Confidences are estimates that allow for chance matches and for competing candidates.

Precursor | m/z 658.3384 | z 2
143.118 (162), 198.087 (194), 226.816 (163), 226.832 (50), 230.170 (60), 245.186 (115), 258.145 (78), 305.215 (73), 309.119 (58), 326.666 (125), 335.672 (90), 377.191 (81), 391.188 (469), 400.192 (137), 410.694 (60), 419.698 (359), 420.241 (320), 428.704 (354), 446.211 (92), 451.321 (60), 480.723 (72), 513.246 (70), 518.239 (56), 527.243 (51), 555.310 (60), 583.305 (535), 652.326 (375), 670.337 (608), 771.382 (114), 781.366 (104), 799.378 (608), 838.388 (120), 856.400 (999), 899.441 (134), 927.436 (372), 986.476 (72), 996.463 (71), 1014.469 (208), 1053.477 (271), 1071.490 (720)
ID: (tmtpro)-DYSEGASGLL
Confidence: very strong
Other candidates: none
Mods: a TMTpro tag on the N-terminus
Calculated mass: 1314.6628 Da
Precursor mass error: -0.4 ppm
Matched intensity: 68%
Cleavages seen: 8 of 9
Precursor neutral mass: 1314.662 Da
Termini: one end was not made by the enzyme
What each peak is: 245.186 is y2, 258.145 is internal-SGL, 305.215 is whole tag, 420.241 is b1, 555.310 is a2, 583.305 is b2, 652.326 is b3-H2O, 670.337 is b3, 771.382 is a4, 781.366 is b4-H2O, 799.378 is b4, 838.388 is b5-H2O, 856.400 is b5, 899.441 is a6, 927.436 is b6, 986.476 is a7, 996.463 is b7-H2O, 1014.469 is b7, 1053.477 is b8-H2O, 1071.490 is b8

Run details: Digestion of the proteins employed trypsin. These spectra were measured on Orbitrap Fusion Lumos.